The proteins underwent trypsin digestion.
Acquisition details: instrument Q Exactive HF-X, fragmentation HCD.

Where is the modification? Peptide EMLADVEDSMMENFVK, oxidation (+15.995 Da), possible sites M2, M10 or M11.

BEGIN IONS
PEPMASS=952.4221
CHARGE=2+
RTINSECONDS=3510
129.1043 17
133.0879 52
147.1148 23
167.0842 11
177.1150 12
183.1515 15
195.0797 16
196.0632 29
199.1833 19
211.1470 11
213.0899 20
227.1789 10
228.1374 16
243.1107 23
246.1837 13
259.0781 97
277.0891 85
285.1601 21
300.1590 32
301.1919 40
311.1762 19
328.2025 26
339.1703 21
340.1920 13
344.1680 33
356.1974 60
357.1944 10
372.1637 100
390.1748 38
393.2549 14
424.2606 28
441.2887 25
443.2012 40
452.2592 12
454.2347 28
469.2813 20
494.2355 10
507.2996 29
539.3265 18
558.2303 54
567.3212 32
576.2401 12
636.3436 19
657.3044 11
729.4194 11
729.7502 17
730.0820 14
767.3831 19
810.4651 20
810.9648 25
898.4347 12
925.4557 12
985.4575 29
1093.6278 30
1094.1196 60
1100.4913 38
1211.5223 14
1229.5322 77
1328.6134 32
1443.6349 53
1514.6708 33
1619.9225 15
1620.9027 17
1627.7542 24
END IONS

The ions b_2 at 277.0891, y_10 at 1229.5322 and y_12 at 1443.6349 fit M2 and not M10. Putting the modification on M2 matches b_2 at 277.0891, y_10 at 1229.5322 and y_12 at 1443.6349; putting it on M11 does not. The modification is on M2: EM(ox)LADVEDSMMENFVK.

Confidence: 99%
Ions assigned: b_3-H2O (372.1637), b_2-H2O (259.0781), b_2 (277.0891), y_10 (1229.5322), b_5-H2O (558.2303), y_12 (1443.6349), b_4-H2O (443.2012), y_9 (1100.4913), b_3 (390.1748), y_13 (1514.6708), int LAD (300.1590), y_11 (1328.6134), y_4 (507.2996), y_8 (985.4575), y_14 (1627.7542), y_1 (147.1148), b_2-CH4SO (213.0899), y_6 (767.3831), y_5 (636.3436), y_1-H2O (129.1043), y_10-H2O (1211.5223), y_3 (393.2549), y_2 (246.1837), y_7 (898.4347), b_5 (576.2401), b_6-H2O (657.3044)